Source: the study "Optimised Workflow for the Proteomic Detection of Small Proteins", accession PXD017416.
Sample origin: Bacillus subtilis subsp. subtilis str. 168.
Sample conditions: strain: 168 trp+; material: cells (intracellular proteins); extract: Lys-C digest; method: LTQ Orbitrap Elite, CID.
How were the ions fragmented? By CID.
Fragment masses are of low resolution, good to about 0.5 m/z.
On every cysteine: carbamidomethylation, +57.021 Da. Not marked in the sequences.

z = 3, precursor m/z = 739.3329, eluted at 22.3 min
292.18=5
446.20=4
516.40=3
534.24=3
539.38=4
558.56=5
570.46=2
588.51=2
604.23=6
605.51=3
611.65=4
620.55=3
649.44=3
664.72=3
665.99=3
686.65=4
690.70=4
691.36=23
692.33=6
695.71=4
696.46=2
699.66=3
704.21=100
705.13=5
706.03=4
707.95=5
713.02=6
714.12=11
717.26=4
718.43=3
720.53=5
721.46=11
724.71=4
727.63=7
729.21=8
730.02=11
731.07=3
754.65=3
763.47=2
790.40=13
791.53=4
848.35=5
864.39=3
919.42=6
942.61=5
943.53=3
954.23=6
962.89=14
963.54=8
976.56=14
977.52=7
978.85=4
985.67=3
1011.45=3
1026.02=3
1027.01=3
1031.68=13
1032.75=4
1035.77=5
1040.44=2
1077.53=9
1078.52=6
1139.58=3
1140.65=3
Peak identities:
691.36  y6
962.89  y17 2+
976.56  y9
790.40  y7
714.12  b12 2+
1077.53  y10
977.52  y9 isotope
604.23  y5
1078.52  y10 isotope
692.33  y6 isotope
919.42  y8
292.18  b2
791.53  y7 isotope
539.38  y10 2+
864.39  b15 2+
1139.58  b9
1140.65  b9 isotope
649.44  b11 2+
1040.44  b8
763.47  b13 2+
Call: YKPN(+0.98)M(+15.99)TCQVTGEVSDDNLK
Estimated confidence: 0.50
Other contenders: YKPNM(+15.99)TCQ(+0.98)VTGEVSDDNLK 0.45
Protein match: Transition state regulatory protein AbrB (abrB, P08874)